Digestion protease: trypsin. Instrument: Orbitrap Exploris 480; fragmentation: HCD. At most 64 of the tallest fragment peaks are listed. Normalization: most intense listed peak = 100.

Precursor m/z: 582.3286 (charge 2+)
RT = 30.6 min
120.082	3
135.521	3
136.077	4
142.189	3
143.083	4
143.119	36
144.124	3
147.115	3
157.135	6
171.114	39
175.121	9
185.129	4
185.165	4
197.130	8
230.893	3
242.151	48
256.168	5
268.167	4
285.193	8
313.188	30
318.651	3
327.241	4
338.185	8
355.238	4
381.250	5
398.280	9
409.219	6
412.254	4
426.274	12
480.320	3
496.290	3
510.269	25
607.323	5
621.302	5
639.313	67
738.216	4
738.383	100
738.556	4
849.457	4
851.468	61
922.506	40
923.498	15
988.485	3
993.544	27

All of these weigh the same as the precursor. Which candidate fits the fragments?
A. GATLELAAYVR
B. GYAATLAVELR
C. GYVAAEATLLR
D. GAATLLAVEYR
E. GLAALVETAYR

GLAALVETAYR, option E. Count the b and y ions that match: 1 for A, 1 for B, 1 for C, 2 for D and 13 for E.

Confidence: confident
Assigned peaks:
136.077	immonium Y
143.083	int. AA
143.119	a2
144.124	a2 isotope
157.135	int. LA-CO
171.114	b2
175.121	y1
185.129	int. LA
242.151	b3
256.168	int. LAA
285.193	a4
313.188	b4
338.185	y2
355.238	int. AALV
398.280	a5
409.219	y3
426.274	b5
510.269	y4
621.302	y5-H2O
639.313	y5
738.383	y6
851.468	y7
922.506	y8
993.544	y9